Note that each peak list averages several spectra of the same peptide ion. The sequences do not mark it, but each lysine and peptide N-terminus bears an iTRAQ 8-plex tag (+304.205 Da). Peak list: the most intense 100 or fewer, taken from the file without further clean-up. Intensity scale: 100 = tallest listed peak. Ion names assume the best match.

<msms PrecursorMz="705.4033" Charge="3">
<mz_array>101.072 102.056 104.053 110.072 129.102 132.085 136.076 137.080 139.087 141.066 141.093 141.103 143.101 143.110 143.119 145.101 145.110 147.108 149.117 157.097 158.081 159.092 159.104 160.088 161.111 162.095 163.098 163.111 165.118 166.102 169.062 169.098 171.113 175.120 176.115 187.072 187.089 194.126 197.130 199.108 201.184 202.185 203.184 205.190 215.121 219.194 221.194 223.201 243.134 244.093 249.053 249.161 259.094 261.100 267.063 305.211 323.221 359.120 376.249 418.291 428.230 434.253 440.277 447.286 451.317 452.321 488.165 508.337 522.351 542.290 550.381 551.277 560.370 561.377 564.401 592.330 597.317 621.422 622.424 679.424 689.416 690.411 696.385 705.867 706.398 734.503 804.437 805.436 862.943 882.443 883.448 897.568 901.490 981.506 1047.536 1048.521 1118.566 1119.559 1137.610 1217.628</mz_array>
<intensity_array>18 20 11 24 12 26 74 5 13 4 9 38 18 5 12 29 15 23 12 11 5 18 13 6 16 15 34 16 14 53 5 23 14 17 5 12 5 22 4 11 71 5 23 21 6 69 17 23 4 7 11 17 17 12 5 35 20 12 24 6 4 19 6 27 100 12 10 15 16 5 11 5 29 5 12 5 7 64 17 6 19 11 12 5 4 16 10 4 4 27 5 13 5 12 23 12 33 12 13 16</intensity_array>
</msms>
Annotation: y1 451.317, y2 564.401, y3 621.422, y4 734.503, y5 897.568, b1 376.249, b2 447.286, b3 560.370, b4 689.416, b5 804.437, b9 1118.566, b10 1217.628, int(N(+0.98)GA) 244.093, int(N(+0.98)GAD) 359.120, immonium E 102.056, immonium Y 136.076, cleaved tag 305.211, immonium Y 13C 137.080, y1 13C 452.321, b3 13C 561.377, y3 13C 622.424, b4 13C 690.411, b5 13C 805.436, b9 13C 1119.559
Suggested sequence: AAIEN(+0.98)GADAVYIGLK - 99%
PTMs: deamidation on N5
Molecular formula: C81[13C]14H156N22[15N]2O29
Monoisotopic mass: 2113.1880 Da
Share of listed intensity explained: 34%
Bonds covered: 11 of 14
Species: Escherichia coli

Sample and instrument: The specimen is from Escherichia coli. Acquired with HCD fragmentation.